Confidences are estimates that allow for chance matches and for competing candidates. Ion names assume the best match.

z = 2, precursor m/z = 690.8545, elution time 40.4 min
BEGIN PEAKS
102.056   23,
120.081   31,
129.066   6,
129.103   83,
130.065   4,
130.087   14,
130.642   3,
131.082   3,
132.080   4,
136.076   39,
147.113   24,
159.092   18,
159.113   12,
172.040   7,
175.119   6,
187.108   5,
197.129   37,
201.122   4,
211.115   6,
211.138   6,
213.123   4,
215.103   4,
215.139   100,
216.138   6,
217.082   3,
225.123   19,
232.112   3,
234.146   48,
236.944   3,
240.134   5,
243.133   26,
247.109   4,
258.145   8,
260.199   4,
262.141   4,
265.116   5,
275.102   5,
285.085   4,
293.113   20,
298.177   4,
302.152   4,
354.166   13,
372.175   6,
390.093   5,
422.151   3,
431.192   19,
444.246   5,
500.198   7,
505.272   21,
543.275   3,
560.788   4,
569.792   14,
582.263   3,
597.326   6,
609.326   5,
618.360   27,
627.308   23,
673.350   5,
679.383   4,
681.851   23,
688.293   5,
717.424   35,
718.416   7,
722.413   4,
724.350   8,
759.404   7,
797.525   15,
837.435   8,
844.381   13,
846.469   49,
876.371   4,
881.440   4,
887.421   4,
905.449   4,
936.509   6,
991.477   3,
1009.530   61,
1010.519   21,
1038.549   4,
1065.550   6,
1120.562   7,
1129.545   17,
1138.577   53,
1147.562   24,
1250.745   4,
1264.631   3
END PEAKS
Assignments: 147.113 [y1]; 234.146 [y2]; 505.272 [y4]; 618.360 [y5]; 717.424 [y6]; 846.469 [y7]; 1009.530 [y8]; 1138.577 [y9]; 569.792 [y9^2+]; 243.133 [b2]; 372.175 [b3]; 1147.562 [b9]; 129.103 [y1-18]; 130.087 [y1-17]; 216.138 [y2-18]; 1120.562 [y9-18]; 560.788 [y9-18^2+]; 225.123 [b2-18]; 354.166 [b3-18]; 1129.545 [b9-18]; 102.056 [a1]; 215.139 [a2]; 681.851 [precursor-18^2+]; 265.116 [internal EY-28]; 275.102 [internal EY-18]; 293.113 [internal EY]; 136.076 [imm. Y]
Peptide: EIEYEVIRDSK
Probability: 0.99
Lower-ranked matches: none in contention
Mods: none
Formula: C60H97N15O22
Theoretical neutral mass: 1379.6933 Da
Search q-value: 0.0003
Neutral mass: 1379.694 Da

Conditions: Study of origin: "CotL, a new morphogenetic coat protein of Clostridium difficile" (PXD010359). Species of origin: Clostridioides difficile 630. Conditions of this sample: strain: 630; material: spores; extract: total spore proteins, urea 8 M. The peptides result from digestion with trypsin. Precursors were fragmented using HCD; instrument: Q Exactive HF.